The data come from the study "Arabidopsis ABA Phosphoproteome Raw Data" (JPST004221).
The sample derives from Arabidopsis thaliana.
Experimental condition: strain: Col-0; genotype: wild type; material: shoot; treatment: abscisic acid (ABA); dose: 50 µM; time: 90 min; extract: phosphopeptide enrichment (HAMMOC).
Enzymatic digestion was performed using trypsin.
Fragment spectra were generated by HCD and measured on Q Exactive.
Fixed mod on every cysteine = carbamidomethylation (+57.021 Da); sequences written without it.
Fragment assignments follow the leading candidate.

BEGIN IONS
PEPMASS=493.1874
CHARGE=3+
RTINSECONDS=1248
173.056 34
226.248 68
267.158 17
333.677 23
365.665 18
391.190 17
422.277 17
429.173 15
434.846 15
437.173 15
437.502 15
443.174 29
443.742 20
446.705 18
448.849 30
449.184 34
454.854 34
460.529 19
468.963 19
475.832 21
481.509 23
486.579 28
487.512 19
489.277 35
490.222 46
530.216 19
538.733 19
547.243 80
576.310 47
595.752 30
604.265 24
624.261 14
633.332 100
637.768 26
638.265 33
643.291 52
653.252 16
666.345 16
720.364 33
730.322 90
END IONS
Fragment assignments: 547.243 [y9-H3PO4++], 490.222 [y8-H3PO4++], 173.056 [b2], 604.265 [y10-H3PO4++], 333.677 [y5++], 487.512 [prec-NH3+++], 460.529 [prec-H3PO4+++], 446.705 [y7-H2O++], 267.158 [y4-H2O++], 391.190 [y6++], 422.277 [y3], 666.345 [y5], 653.252 [y10++]
Best candidate: DGNNS[Phospho]EDDEFKK [confident, 99%]
Mods: phosphorylation on S5
Calculated monoisotopic mass: 1476.5406 Da
Mass error: -0.2 ppm
Cleavages seen: 4 of 11
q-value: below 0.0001
Residues the ladder does not order: D1-G2, N3-E6, D8-E9, F10-K12